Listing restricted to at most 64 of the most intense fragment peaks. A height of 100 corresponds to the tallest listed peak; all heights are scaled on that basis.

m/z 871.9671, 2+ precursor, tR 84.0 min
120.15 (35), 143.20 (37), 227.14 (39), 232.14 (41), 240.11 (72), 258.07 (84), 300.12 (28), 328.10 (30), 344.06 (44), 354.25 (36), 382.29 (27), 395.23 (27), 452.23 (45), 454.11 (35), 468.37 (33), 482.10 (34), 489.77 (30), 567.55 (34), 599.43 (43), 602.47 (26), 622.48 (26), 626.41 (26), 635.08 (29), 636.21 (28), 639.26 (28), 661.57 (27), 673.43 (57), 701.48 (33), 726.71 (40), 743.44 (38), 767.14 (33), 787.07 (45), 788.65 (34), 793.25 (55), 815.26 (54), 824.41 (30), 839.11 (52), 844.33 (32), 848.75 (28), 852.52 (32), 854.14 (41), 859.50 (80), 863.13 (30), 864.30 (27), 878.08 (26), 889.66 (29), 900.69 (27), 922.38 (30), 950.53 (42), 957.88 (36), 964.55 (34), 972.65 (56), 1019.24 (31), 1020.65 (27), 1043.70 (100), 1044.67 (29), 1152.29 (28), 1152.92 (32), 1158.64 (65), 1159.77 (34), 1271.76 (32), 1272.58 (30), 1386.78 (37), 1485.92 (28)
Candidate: GTVVDLDALADALKEGR
Estimated probability: 99%
Runners-up: none
Chemical formula: C74H127N21O27
Theoretical neutral mass: 1741.9210 Da
Matched intensity: 38%
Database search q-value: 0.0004
Observed mass: 1741.920 Da
Order not shown by the fragments: G1-T2, L13-E15, G16-R17
Marked peaks: 232.14 -> y2 +GR, 602.47 -> y5 +LKE, 673.43 -> y6 +A, 788.65 -> y7 +D, 859.50 -> y8 +A, 972.65 -> y9 +L, 1043.70 -> y10 +A, 1158.64 -> y11 +D, 1271.76 -> y12 +L, 1386.78 -> y13 +D, 1485.92 -> y14 +V, 743.44 -> y14++, 793.25 -> y15++ +V, 258.07 -> b3 +GTV, 240.11 -> b3-H2O, 863.13 -> parent-H2O++, 1044.67 -> y10 isotope, 1159.77 -> y11 isotope, 1272.58 -> y12 isotope

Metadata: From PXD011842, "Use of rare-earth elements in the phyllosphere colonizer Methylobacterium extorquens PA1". This one is from Methylorubrum extorquens PA1. Enzymatic digestion was performed using trypsin. Fragment spectra were generated by HCD and measured on Orbitrap Fusion. Fragments were measured at unit resolution, so match them within 0.5 m/z.